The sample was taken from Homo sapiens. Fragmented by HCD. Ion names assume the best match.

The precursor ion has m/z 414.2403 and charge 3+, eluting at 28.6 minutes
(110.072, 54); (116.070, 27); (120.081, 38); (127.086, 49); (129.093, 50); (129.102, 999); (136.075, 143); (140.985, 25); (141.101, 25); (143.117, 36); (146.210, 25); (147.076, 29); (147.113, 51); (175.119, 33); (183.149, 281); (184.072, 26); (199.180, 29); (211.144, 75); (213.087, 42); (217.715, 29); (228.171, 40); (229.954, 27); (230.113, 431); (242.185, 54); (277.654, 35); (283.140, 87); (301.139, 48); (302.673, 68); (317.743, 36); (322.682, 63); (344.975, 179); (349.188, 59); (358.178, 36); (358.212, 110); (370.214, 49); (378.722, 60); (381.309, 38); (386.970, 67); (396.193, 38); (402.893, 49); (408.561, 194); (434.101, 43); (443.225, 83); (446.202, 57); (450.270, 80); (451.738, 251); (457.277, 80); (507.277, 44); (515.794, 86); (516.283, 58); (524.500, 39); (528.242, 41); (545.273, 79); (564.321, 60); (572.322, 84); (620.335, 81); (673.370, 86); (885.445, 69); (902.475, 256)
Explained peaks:
230.11  y2
183.15  a2
902.48  y8
451.74  y8^2+
408.56  precursor-17^3+
136.08  imm(Y)
358.21  y3
283.14  internal PGQ
515.79  y9^2+
673.37  internal PGQYVK
572.32  y10^2+
443.23  y8-17^2+
620.34  y5
457.28  y4
545.27  internal PGQYV
211.14  b2
885.45  y8-17
302.67  b6-17^2+
446.20  internal PGQY
242.19  internal LK
507.28  y9-17^2+
213.09  y2-17
228.17  internal VK
Rank 1: PLKPGQYVKPN
How sure: almost certain
Close rivals: none found
Formula: C58H93N15O15; Calculated monoisotopic mass: 1239.6976 Da; Precursor error: +1.2 ppm; Matched intensity: 51%; Taxon: Homo sapiens; Neutral mass: 1239.699 Da; Residues whose order the peaks leave open: P4-Q6, P10-N11